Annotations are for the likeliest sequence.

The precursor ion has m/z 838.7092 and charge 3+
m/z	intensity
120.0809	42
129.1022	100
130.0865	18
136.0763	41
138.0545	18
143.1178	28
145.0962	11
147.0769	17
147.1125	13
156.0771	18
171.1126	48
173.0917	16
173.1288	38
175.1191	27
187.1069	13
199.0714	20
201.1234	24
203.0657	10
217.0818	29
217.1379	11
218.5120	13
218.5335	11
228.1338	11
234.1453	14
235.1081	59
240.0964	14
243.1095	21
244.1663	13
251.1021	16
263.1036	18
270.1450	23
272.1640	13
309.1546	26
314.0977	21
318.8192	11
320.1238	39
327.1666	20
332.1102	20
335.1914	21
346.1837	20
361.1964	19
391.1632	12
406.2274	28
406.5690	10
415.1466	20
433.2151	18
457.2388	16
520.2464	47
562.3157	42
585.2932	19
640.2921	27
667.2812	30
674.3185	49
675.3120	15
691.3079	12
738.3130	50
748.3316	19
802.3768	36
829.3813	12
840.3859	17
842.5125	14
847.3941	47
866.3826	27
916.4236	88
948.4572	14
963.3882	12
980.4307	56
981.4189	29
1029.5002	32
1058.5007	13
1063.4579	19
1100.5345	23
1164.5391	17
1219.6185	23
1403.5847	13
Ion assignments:
y1 +R: 175.12
y3 +GN: 346.18
y4 +S: 433.22
y5 +S: 520.25
y6 +M(ox): 667.28
y7 +A: 738.31
y8 +Q: 866.38
y9 +N: 980.43
y11 +AI: 1164.54
b2 +DF: 263.10
b3 +G: 320.12
b4 +A: 391.16
b7 +KGD: 691.31
b8 +G: 748.33
b9 +V: 847.39
b10 +T: 948.46
b11 +D: 1063.46
y7-CH4SO: 674.32
y8-CH4SO: 802.38
y9-CH4SO: 916.42
y9-NH3: 963.39
b9-H2O: 829.38
b15-H2O: 1403.58
a2: 235.11
internal-TDD-H2O: 314.10
internal-TDD: 332.11
Imm-F: 120.08
Leading candidate: DFGAKGDGVTDDTAAINQAM(ox)SSGNR
Match confidence: high
Lower-ranked matches: none in contention
Modified residues: oxidation on M20
Formula: C100H160N32O42S
Calculated monoisotopic mass: 2513.1089 Da
Error: -1.2 ppm
Share of listed intensity explained: 44%
Cleavages seen: 17 of 24
Stretches of unproven order: D1-F2, K5-D7, D12-A14, A15-I16, G23-N24

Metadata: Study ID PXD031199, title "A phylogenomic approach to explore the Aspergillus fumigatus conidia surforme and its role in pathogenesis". Experimental condition: material: conidial surface peptides (trypsin shaving); medium: potato dextrose agar. Cleavage enzyme: trypsin. These spectra were measured on Q Exactive HF.